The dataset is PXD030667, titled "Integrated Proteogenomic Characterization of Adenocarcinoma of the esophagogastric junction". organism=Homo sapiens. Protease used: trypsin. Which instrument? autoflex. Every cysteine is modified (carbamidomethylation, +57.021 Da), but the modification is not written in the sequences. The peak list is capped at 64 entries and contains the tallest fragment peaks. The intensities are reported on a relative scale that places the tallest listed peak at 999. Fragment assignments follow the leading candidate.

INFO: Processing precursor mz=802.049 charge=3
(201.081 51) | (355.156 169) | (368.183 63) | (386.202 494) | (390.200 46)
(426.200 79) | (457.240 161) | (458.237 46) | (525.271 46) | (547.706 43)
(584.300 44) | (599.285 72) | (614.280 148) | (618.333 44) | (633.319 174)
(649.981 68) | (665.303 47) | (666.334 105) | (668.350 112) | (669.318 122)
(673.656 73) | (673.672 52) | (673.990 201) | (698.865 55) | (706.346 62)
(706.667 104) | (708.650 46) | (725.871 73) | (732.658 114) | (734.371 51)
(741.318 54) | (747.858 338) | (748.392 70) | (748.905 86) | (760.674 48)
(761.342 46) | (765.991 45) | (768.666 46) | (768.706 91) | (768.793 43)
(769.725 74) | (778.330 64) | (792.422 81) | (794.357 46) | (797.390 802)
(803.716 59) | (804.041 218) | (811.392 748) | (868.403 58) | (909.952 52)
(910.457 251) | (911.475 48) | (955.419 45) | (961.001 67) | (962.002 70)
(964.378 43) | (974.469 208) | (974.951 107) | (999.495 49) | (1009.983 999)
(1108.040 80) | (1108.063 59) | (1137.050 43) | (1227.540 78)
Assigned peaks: {"386.202": "y4", "426.200": "internal PQEA", "457.240": "y5", "614.280": "b10^2", "698.865": "b13-H3PO4^2", "747.858": "b13^2", "748.392": "b14-H3PO4^2", "794.357": "y8-NH3", "797.390": "b14^2", "811.392": "y8", "909.952": "b16^2", "910.457": "y9", "961.001": "b18-H3PO4^2", "974.469": "b17^2", "1009.983": "b18^2", "1108.040": "b20^2", "1227.540": "b10"}
Top candidate: HLLQEARS[Phospho]PDPGIVPQEAPVGN
ID confidence: 0.90
Monoisotopic mass: 2403.1584 Da | Matched intensity: 57% | Cleavages seen: 7 of 21 | From protein: Protein transport protein Sec16A (SEC16A, O15027) | Protein positions: 2015-2036 | Observed mass: 2403.125 Da | Order taken from the database: H1-D10, P11-I13, P15-Q16, P19-V20, G21-N22